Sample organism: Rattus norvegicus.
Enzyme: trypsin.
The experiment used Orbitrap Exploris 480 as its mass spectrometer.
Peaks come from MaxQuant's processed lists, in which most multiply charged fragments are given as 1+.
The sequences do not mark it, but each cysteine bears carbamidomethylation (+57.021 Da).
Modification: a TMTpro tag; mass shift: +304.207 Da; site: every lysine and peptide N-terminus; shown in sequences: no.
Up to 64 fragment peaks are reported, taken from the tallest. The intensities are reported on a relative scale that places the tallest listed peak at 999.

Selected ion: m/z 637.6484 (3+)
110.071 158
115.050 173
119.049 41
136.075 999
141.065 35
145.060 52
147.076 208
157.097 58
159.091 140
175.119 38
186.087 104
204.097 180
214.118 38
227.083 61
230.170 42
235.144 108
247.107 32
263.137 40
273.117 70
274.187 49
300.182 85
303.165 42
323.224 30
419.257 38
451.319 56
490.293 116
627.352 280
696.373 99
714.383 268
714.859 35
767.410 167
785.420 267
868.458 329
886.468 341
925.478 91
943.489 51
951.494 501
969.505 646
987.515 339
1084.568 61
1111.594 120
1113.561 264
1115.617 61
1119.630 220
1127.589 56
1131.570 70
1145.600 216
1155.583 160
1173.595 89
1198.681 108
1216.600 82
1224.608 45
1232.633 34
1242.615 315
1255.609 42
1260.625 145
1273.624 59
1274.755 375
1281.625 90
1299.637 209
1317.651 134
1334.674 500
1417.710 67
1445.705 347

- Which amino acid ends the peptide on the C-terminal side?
  Alanine [A].

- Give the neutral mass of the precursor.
  The m/z less the proton mass (1.00728), all multiplied by 3, is 1909.923 Da.

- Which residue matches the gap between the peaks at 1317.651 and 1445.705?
  Observed 128.054, residue mass 128.059, matched to glutamine (Q).

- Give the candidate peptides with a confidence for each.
  NAHSATTWSGQYVGGA
Posterior probability: 0.99

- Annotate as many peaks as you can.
  y2 = 147.076 | y3 = 204.097 | y4 = 303.165 | b1 = 419.257 | b2 = 490.293 | b3 = 627.352 | b4 = 714.383 | b5 = 785.420 | b6 = 886.468 | b7 = 987.515 | b8 = 1173.595 | b9 = 1260.625 | b10 = 1317.651 | b11 = 1445.705 | y3-H2O = 186.087 | b4-H2O = 696.373 | b5-H2O = 767.410 | b6-H2O = 868.458 | b7-H2O = 969.505 | b8-H2O = 1155.583 | b9-H2O = 1242.615 | b10-H2O = 1299.637 | a8 = 1145.600 | a9 = 1232.633 | a11 = 1417.710 | GG internal = 115.050 | SG internal = 145.060 | VG internal = 157.097 | VGG internal = 214.118 | YV-CO internal = 235.144 | YV internal = 263.137 | SGQ internal = 273.117 | Imm-H = 110.071 | Imm-Y = 136.075 | Imm-W = 159.091

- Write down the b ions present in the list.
  b1, b2, b3, b4, b5, b6, b7, b8, b9, b10 and b11.

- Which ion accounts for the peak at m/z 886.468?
  The ion at m/z 886.468 is b6, corresponding to the first 6 residues (NAHSAT), charge 1+.

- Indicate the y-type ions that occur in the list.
  y2, y3 and y4.